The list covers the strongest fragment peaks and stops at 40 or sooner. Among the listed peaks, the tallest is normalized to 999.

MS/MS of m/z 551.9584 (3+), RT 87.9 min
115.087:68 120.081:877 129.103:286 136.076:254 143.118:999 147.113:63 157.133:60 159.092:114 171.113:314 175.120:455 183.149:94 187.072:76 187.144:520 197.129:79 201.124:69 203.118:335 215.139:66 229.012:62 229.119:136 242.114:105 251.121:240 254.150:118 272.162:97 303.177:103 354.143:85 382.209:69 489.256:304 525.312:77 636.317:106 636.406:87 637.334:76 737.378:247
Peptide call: GITITSAATTTFWQR (secure, 99%)
Calculated monoisotopic mass: 1652.8522 Da; Bond coverage: 7 of 14; Species: Paracoccus denitrificans; Precursor neutral mass: 1652.853 Da; Order not fixed by the main ion series: G1-I2, I4-T10
Assigned peaks: 143.118 is a2 | 120.081 is Imm-F | 187.144 is internal-IT-CO | 175.120 is y1 | 171.113 is b2 | 489.256 is y3 | 737.378 is y5 | 254.150 is b3-H2O | 159.092 is Imm-W | 636.317 is y4 | 303.177 is y2 | 272.162 is b3 | 197.129 is internal-IT-H2O | 215.139 is internal-IT

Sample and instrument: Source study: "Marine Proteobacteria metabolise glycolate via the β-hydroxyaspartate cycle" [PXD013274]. Sample: Paracoccus denitrificans PD1222. Protein digestion was performed with trypsin. The experiment used Q Exactive as its mass spectrometer.